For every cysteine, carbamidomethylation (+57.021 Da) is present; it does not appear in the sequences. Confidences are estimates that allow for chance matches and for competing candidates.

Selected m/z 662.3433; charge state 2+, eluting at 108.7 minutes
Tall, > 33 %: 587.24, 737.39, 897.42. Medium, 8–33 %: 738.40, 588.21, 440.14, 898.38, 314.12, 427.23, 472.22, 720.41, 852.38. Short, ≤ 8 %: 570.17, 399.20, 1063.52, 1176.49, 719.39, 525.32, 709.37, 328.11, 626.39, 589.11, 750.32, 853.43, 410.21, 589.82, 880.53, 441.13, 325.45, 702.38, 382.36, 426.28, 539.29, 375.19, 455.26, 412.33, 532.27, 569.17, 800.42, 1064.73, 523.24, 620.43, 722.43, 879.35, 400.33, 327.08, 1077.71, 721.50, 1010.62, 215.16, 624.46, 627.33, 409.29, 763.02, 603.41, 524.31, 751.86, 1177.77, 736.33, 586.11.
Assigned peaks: 472.22: y4; 587.24: y5 +D; 897.42: y8 +PNV; 314.12: b3 +VDV; 427.23: b4 +L; 737.39: b7 +PNV; 852.38: b8 +D; 1063.52: b10 +PN; 1176.49: b11 +L; 570.17: y5-NH3; 410.21: b4-NH3; 719.39: b7-H2O; 720.41: b7-NH3; 399.20: a4; 709.37: a7; 588.21: y5 M+1; 721.50: b7-NH3 M+1; 738.40: b7 M+1; 853.43: b8 M+1; 898.38: y8 M+1
Matches: {"VDVLPNVDPNLE": "99%"}
Mods: none
Monoisotopic mass: 1322.6718 Da
Mass error: +0.2 ppm
Bonds covered: 6 of 11
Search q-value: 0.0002
From protein: Spindle pole body component alp14 (alp14, O94534)
Protein positions: 281-292
Species: Schizosaccharomyces pombe
Residues whose order the peaks leave open: V1-V3, P5-V7, P9-N10

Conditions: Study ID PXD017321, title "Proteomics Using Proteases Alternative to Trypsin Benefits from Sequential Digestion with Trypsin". Organism: Schizosaccharomyces pombe OY26. Experimental condition: strain: oy26; material: whole cell lysate; extract: in-gel digest with GluC. The digest was prepared with Glu-C. Peptides were fragmented with CID and the spectra were recorded on LTQ Orbitrap Elite. Expect fragment mass errors of up to 0.5 m/z.